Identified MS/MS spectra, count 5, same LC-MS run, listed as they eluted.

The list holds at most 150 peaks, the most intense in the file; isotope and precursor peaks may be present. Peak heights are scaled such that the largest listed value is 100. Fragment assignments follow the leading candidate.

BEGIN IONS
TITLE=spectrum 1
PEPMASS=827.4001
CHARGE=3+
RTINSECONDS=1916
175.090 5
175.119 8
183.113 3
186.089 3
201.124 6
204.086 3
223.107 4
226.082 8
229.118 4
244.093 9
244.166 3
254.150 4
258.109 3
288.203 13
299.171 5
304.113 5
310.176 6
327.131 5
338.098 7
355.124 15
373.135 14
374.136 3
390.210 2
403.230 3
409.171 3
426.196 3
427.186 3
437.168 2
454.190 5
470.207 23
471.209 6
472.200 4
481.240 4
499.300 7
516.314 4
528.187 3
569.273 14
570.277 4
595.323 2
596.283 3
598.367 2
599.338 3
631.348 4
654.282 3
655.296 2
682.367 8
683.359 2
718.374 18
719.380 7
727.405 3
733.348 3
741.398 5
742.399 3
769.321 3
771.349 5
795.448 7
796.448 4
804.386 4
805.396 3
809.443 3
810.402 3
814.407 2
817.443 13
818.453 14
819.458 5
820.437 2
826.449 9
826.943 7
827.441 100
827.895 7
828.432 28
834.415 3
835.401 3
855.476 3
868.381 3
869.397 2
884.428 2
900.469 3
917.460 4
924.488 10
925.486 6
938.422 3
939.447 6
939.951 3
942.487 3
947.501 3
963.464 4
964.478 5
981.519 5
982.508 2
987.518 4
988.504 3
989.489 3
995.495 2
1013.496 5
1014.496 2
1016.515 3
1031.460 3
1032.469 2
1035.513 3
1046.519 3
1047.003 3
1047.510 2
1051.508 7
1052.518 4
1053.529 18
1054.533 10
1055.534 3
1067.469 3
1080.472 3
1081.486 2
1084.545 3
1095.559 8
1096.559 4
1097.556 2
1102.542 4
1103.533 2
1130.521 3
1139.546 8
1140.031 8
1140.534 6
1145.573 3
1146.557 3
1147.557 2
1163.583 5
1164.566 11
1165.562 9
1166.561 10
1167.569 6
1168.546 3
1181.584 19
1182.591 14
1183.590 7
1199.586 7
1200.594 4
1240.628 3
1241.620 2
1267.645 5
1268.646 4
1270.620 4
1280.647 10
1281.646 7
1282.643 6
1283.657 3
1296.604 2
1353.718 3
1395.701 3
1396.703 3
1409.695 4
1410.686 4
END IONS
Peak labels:
  175.119 y(1) +R
  288.203 y(2) +L
  403.230 y(3) +D
  516.314 y(4) +I
  631.348 y(5) +D
  718.374 y(6) +S
  817.443 y(7) +V
  964.478 y(8) +M[+15.9949]
  1051.508 y(9) +S
  733.348 y(13)++
  599.338 b(5)
  727.405 b(6) +Q
  942.487 b(8) +QS
  1199.586 b(11) +AAD
  1102.542 y(10)-CH4SO
  924.488 b(8)-H2O
  1181.584 b(11)-H2O
  1409.695 b(13)-H2O
  258.109 int AAD
  719.380 y(6) 13C
  818.453 y(7) 13C
  819.458 y(7) 13C2
  925.486 b(8)-H2O 13C
  1052.518 y(9) 13C
  1053.529 y(9) 13C2
  1054.533 y(9) 13C3
  1182.591 b(11)-H2O 13C
  1183.590 b(11)-H2O 13C2
  1200.594 b(11) 13C
Possible peptides:
  VKEEIQQSAADLDSM[+15.9949]VSDIDLR isolated at M+2 (0.90)
Stretches of unproven order: V1-I5, Q7-S8, A10-D11, L12-D13

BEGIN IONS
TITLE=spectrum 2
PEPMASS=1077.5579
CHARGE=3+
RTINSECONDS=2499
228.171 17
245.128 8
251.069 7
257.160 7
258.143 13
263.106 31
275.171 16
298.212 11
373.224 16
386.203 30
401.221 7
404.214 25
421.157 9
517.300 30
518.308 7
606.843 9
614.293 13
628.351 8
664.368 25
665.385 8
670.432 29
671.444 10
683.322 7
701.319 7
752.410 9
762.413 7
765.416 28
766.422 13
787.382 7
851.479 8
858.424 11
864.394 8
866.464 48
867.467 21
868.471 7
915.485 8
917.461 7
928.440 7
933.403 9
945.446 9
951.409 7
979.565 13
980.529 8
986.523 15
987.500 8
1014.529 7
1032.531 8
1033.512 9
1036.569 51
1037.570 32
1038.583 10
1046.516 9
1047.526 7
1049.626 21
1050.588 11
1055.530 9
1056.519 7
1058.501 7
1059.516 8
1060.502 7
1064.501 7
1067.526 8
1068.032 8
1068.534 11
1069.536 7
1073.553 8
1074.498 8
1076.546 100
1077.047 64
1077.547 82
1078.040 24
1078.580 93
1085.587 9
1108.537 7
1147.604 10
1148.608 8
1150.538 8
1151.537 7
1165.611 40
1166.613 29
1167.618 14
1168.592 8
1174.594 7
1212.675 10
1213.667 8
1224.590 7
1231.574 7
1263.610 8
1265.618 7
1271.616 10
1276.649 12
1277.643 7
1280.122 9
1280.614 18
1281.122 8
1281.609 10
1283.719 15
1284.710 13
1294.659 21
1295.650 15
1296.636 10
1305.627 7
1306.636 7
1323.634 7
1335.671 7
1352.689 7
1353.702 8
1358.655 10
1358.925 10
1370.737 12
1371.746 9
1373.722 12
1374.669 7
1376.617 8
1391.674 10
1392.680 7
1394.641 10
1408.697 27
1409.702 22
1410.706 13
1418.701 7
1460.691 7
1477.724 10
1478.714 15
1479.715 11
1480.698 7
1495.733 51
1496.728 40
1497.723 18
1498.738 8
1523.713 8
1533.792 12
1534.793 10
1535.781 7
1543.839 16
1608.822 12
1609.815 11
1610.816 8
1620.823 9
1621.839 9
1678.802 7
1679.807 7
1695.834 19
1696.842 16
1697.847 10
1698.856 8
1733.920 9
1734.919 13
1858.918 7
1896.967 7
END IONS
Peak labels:
  275.171 y(2) +QK
  404.214 y(3) +E
  517.300 y(4) +I
  664.368 y(5) +F
  765.416 y(6) +T
  866.464 y(7) +T
  979.565 y(8) +L
  1036.569 y(9) +G
  1165.611 y(10) +E
  1294.659 y(11) +E
  1408.697 y(12) +N
  1495.733 y(13) +S
  1608.822 y(14) +L
  1695.834 y(15) +S
  1858.918 y(16) +Y
  1231.574 y(22)++
  1280.122 y(23)++ +P
  298.212 b(3) +VVV
  670.432 b(6) +KPF
  1049.626 b(10)
  1212.675 b(11) +Y
  606.843 b(11)++
  1283.719 b(12) +A
  1370.737 b(13) +S
  1533.792 b(14) +Y
  1620.823 b(15) +S
  1733.920 b(16) +L
  1032.531 b(19)++ +SNE
  1477.724 b(27)++
  257.160 y(2)-H2O
  258.143 y(2)-NH3
  386.203 y(3)-H2O
  1147.604 y(10)-H2O
  1276.649 y(11)-H2O
  1391.674 y(12)-NH3
  1478.714 y(13)-NH3
  1678.802 y(15)-NH3
  1271.616 y(23)-NH3++
  1353.702 b(13)-NH3
  228.171 int VK
  245.128 int PF
  373.224 int KPF
  614.293 int PPGQYA
  518.308 y(4) 13C
  766.422 y(6) 13C
  867.467 y(7) 13C
  868.471 y(7) 13C2
  1037.570 y(9) 13C
  1148.608 y(10)-H2O 13C
  1166.613 y(10) 13C
  1167.618 y(10) 13C2
  1277.643 y(11)-H2O 13C
  1280.614 y(23)++ 13C
  1281.122 y(23)++ 13C2
  1371.746 b(13) 13C
  1392.680 y(12)-NH3 13C
  1409.702 y(12) 13C
  1410.706 y(12) 13C2
  1479.715 y(13)-NH3 13C
  1496.728 y(13) 13C
  1497.723 y(13) 13C2
  1498.738 y(13) 13C3
  1534.793 b(14) 13C
  1609.815 y(14) 13C
  1610.816 y(14) 13C2
  1621.839 b(15) 13C
  1679.807 y(15)-NH3 13C
  1696.842 y(15) 13C
  1697.847 y(15) 13C2
  1698.856 y(15) 13C3
  1734.919 b(16) 13C
Possible peptides:
  VVVKPFPPGQYASYSLSNEEGLTTFIEQK isolated at M+2 (0.99)
Stretches of unproven order: K4-F6, P8-Q10, Q28-K29

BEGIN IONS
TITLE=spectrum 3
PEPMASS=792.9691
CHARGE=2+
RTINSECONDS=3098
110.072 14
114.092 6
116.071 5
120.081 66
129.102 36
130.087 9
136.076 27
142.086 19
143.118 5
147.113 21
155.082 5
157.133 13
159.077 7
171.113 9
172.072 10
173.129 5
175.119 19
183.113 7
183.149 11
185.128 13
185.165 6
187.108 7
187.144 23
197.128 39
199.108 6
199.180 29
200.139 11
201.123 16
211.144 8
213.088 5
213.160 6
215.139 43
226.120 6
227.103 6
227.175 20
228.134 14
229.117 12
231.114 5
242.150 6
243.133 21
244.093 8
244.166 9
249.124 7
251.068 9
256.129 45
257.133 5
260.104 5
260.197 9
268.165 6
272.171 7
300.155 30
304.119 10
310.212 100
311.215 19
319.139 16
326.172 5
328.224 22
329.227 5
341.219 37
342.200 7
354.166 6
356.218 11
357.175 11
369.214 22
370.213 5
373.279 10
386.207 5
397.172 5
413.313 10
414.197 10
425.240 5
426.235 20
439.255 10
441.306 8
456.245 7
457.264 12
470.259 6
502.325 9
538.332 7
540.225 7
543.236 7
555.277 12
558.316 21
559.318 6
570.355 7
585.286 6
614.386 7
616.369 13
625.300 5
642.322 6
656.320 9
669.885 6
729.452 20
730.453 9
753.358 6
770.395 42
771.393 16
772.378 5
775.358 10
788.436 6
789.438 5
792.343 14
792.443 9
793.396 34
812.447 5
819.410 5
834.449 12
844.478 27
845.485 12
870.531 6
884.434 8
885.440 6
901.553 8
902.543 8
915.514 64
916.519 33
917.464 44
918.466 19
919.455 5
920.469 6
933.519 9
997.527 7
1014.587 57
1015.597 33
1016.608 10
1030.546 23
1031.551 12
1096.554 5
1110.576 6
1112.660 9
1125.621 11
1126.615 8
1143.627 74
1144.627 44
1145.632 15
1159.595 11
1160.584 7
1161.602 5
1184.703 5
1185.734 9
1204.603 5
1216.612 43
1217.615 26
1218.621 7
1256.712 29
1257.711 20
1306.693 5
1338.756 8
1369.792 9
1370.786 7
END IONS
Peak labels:
  147.113 y(1) +K
  260.197 y(2) +L
  373.279 y(3) +L
  502.325 y(4) +E
  616.369 y(5) +N
  729.452 y(6) +L
  844.478 y(7) +D
  915.514 y(8) +A
  1014.587 y(9) +V
  1143.627 y(10) +E
  1256.712 y(11) +I
  1369.792 y(12) +L
  215.139 b(2) +LT
  328.224 b(3) +L
  441.306 b(4) +I
  570.355 b(5) +E
  129.102 y(1)-H2O
  130.087 y(1)-NH3
  1125.621 y(10)-H2O
  197.128 b(2)-H2O
  310.212 b(3)-H2O
  187.144 a(2)
  413.313 a(4)
  300.155 int EVA
  342.200 int IEV
  356.218 int LIE
  357.175 int LNE
  414.197 int ADLN
  457.264 int TLIE
  470.259 int LNEL
  311.215 b(3)-H2O 13C
  329.227 b(3) 13C
  730.453 y(6) 13C
  845.485 y(7) 13C
  916.519 y(8) 13C
  1015.597 y(9) 13C
  1016.608 y(9) 13C2
  1144.627 y(10) 13C
  1145.632 y(10) 13C2
  1257.711 y(11) 13C
  1370.786 y(12) 13C
Possible peptides:
  LTLIEVADLNELLK isolated at M+1 (0.99)
Stretches of unproven order: L1-T2

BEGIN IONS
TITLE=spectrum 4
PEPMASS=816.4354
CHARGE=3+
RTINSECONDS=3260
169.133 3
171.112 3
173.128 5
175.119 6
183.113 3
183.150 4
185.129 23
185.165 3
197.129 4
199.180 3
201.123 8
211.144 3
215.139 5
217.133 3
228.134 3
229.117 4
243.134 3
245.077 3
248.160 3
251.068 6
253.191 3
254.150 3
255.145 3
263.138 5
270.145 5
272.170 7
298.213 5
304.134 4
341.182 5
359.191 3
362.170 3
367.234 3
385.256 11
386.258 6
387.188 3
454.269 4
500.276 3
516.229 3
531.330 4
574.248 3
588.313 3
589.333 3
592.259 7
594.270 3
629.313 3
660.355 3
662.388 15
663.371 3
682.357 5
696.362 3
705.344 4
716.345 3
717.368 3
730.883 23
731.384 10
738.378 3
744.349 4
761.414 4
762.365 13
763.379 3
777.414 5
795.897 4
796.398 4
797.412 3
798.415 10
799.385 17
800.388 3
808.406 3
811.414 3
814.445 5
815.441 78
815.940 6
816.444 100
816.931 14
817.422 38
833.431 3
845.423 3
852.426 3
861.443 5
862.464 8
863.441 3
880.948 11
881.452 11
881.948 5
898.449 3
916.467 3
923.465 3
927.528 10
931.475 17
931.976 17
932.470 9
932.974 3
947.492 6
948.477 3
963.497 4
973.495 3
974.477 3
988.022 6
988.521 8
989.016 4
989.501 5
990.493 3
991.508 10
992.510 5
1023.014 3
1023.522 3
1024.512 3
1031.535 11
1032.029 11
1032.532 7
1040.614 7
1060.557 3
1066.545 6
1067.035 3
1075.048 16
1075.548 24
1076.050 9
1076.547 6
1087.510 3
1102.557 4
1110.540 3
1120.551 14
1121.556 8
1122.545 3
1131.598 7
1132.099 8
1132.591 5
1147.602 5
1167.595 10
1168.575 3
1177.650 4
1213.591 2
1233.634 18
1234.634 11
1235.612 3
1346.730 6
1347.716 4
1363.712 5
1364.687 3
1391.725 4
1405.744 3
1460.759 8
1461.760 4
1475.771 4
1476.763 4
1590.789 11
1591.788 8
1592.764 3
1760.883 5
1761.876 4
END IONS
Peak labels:
  531.330 y(4)
  761.414 y(6) +TE
  862.464 y(7) +T
  991.508 y(8) +E
  1120.551 y(9) +E
  1233.634 y(10) +L
  1346.730 y(11) +I
  1475.771 y(12) +E
  738.378 y(12)++
  1590.789 y(13) +D
  795.897 y(13)++
  1760.883 y(15) +GI
  880.948 y(15)++
  931.475 y(16)++ +T
  988.022 y(17)++ +L
  1031.535 y(18)++ +S
  1075.048 y(19)++ +S
  1131.598 y(20)++ +L
  185.129 b(2) +LA
  298.213 b(3) +L
  973.495 y(8)-H2O
  974.477 y(8)-NH3
  1023.014 y(18)-NH3++
  1066.545 y(19)-NH3++
  367.234 b(4)-H2O
  454.269 b(5)-H2O
  359.191 int ALSS
  387.188 int TGID
  796.398 y(13)++ 13C
  881.452 y(15)++ 13C
  881.948 y(15)++ 13C2
  931.976 y(16)++ 13C
  932.470 y(16)++ 13C2
  932.974 y(16)++ 13C3
  988.521 y(17)++ 13C
  989.016 y(17)++ 13C2
  992.510 y(8) 13C
  1023.522 y(18)-NH3++ 13C
  1032.029 y(18)++ 13C
  1032.532 y(18)++ 13C2
  1075.548 y(19)++ 13C
  1076.050 y(19)++ 13C2
  1076.547 y(19)++ 13C3
  1121.556 y(9) 13C
  1132.099 y(20)++ 13C
  1132.591 y(20)++ 13C2
  1234.634 y(10) 13C
  1476.763 y(12) 13C
  1591.788 y(13) 13C
  1761.876 y(15) 13C
Possible peptides:
  LALSSLTGIDEILEETTERLDK isolated at M+1 (0.99)
Stretches of unproven order: L1-A2, G8-I9, T17-E18, R19-K22

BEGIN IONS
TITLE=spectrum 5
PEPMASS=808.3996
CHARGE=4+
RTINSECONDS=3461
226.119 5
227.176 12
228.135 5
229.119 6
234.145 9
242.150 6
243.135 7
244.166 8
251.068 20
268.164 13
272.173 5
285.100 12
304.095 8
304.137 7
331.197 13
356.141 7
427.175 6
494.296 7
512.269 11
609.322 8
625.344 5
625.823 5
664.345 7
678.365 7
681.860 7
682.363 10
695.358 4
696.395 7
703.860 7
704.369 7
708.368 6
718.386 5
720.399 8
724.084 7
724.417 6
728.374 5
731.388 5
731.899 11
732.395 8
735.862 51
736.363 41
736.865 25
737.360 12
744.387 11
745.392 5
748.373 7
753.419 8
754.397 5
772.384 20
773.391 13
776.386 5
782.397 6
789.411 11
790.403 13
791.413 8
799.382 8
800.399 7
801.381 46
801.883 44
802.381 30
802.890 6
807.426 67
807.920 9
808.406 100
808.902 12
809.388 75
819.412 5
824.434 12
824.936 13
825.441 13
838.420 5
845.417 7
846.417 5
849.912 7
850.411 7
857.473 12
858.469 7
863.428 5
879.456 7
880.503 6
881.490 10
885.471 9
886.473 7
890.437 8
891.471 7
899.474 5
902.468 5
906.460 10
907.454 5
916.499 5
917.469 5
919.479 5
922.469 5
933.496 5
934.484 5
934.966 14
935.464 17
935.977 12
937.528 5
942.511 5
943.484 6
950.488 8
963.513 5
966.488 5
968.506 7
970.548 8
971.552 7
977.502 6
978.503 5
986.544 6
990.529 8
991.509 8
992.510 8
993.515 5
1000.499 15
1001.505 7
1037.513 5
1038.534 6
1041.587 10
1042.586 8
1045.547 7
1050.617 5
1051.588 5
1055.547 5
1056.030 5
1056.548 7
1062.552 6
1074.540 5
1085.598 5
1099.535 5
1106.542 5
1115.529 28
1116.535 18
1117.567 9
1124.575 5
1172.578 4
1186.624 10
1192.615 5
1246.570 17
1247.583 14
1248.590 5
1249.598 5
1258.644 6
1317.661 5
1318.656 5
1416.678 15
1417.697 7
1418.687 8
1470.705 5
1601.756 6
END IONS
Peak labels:
  234.145 y(2) +SK
  494.296 y(4) +FI
  609.322 y(5) +D
  772.384 y(6) +Y
  885.471 y(7) +I
  1000.499 y(8) +D
  1115.529 y(9) +D
  1246.570 y(10) +M
  1416.678 y(12) +GL
  934.484 y(25)+++
  285.100 b(2) +M[+15.9949]H
  356.141 b(3) +A
  427.175 b(4) +A
  845.417 b(7) +YVR
  1470.705 b(14)
  735.862 b(14)++
  1601.756 b(15) +M
  801.381 b(15)++
  849.912 b(16)++ +P
  906.460 b(17)++ +I
  934.966 b(18)++ +G
  991.509 b(19)++ +L
  819.412 b(23)+++
  1106.542 y(20)-NH3++
  992.510 b(10)-CH4SO
  268.164 int PIG
  736.363 b(14)++ 13C
  736.865 b(14)++ 13C2
  773.391 y(6) 13C
  801.883 b(15)++ 13C
  802.381 b(15)++ 13C2
  802.890 b(15)++ 13C3
  846.417 b(7) 13C
  850.411 b(16)++ 13C
  886.473 y(7) 13C
  935.464 b(18)++ 13C
  993.515 b(10)-CH4SO 13C
  1001.505 y(8) 13C
  1116.535 y(9) 13C
  1247.583 y(10) 13C
  1248.590 y(10) 13C2
  1249.598 y(10) 13C3
Possible peptides:
  M[+15.9949]HAAYVRPGGVSLDMPIGLMDDIYDFISK isolated at M+3 (0.95)
Stretches of unproven order: M1-H2, Y5-R7, P8-D14, F26-I27, S28-K29

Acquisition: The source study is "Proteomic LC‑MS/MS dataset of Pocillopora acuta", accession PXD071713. Sample source (organism): Pocillopora acuta. The study asks which coral proteins change at the onset of metamorphosis, from swimming planula to the metamorphosis-committed settler (stage 4). Pools of larvae from distinct brooding Pocillopora acuta parent colonies were sampled at both stages to consider maternal carry-over effects. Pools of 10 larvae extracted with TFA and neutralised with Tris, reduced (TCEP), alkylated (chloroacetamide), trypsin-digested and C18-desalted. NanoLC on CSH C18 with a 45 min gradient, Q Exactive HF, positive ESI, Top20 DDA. Conditions of this sample: material: whole larvae (pool of 10); time: planula larva. Digested with trypsin. Setup: Q Exactive HF, HCD.